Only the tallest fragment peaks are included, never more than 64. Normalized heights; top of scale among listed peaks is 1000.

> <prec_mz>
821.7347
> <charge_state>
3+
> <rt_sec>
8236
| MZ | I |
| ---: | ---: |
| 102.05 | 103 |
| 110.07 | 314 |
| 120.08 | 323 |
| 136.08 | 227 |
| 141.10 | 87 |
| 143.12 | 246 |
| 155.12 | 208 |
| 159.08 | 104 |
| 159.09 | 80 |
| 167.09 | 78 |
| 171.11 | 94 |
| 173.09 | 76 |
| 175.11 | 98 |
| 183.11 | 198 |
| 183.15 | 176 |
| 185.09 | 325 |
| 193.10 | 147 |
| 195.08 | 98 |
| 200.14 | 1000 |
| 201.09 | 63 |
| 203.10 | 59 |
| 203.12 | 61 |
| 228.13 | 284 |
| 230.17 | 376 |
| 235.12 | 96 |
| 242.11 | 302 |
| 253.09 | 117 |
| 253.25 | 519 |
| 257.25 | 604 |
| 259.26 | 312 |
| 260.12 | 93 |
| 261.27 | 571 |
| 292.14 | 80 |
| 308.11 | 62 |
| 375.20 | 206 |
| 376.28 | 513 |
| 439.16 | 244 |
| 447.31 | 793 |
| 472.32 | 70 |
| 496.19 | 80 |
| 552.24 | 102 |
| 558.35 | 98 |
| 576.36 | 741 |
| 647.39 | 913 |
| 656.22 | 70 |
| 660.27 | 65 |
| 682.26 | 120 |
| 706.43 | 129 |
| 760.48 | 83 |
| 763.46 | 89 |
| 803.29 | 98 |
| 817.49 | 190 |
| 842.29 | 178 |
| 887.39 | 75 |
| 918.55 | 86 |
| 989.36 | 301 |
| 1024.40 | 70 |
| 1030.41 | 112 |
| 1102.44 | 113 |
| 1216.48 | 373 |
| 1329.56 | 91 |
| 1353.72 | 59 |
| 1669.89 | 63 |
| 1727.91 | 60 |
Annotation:
y1 +K(tmt)	376.28
y2 +A	447.31
y3 +E	576.36
y4 +A	647.39
y5 +L	760.48
y6 +G	817.49
y7 +T	918.55
b2 +NL	228.13
b3 +F	375.20
b8	1030.41
b10 +AD	1216.48
b11 +L	1329.56
y3-H2O	558.35
a2	200.14
GL-CO internal	143.12
TG internal	159.08
GL internal	171.11
AE-CO internal	173.09
AE internal	201.09
HD internal	253.09
FC(cam) internal	308.11
HDAD internal	439.16
GWHD internal	496.19
imm E	102.05
imm H	110.07
imm F	120.08
imm W	159.09
intact tag	230.17
Best match: NLFC(cam)GWHDADLSETGLAEAK(tmt) - confident, 99%
Protein match: phosphoglycerate mutase (2,3-diphosphoglycerate-dependent) (MGAL_10B040287, A0A8B6FA55)
Position in protein: 20-39
Organism: Mytilus galloprovincialis
Precursor neutral mass: 2462.182 Da
Order taken from the database: N1-L2, C4-D8, A9-D10, S12-E13

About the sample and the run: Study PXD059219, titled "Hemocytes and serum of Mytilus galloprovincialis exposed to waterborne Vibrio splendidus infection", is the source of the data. Species sampled: Mytilus galloprovincialis. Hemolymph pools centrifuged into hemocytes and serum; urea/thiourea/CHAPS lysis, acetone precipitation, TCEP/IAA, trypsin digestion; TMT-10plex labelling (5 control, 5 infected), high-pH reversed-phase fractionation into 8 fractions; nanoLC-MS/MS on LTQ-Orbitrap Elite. The peptides come from proteins digested with trypsin. The spectra were recorded on LTQ Orbitrap Elite.